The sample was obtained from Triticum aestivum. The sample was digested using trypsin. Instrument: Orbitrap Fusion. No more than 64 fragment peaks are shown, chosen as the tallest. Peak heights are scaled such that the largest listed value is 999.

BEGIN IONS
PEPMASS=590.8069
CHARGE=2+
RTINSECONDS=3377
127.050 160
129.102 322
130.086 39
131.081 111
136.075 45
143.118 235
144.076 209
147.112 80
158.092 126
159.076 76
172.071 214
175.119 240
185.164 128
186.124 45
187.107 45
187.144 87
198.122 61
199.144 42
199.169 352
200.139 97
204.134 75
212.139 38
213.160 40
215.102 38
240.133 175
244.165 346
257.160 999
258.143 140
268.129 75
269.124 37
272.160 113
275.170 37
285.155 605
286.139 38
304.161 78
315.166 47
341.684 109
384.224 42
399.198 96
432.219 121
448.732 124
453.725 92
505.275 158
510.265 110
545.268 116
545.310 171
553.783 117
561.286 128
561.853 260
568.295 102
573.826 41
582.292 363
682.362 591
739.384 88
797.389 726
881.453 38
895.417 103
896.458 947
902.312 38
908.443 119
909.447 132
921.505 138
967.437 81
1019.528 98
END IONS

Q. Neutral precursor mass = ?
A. From (m/z − 1.00728) × 2 we get 1179.599 Da.

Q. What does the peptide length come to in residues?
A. Number of residues: 9.

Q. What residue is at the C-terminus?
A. Arginine, symbol R.

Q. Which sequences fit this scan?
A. [Carbamidomethyl]-NLVDHLQER
Estimated confidence: high
Other possibilities: none

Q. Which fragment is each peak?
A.
m/z 144.076: a1+
m/z 158.092: y1-NH3+
m/z 172.071: b1+
m/z 175.119: y1+
m/z 185.164: internal LV-CO
m/z 187.107: internal VD-CO
m/z 213.160: internal LV
m/z 215.102: internal VD
m/z 257.160: a2+
m/z 268.129: b2-NH3+
m/z 285.155: b2+
m/z 304.161: y2+
m/z 341.684: y5++
m/z 384.224: b3+
m/z 399.198: y6++
m/z 432.219: y3+
m/z 448.732: y7++
m/z 505.275: y8++
m/z 582.292: p-NH3++
m/z 682.362: y5+
m/z 797.389: y6+
m/z 896.458: y7+

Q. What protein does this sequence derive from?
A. 50S ribosomal protein L12, chloroplastic (CFC21_035676, A0A9R1JN01), residues 69 to 77 (other genes whose proteins hold it: 1).

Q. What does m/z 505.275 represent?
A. Ion: y8++. m/z: 505.275. Corresponds to the last 8 residues (LVDHLQER), charge 2+.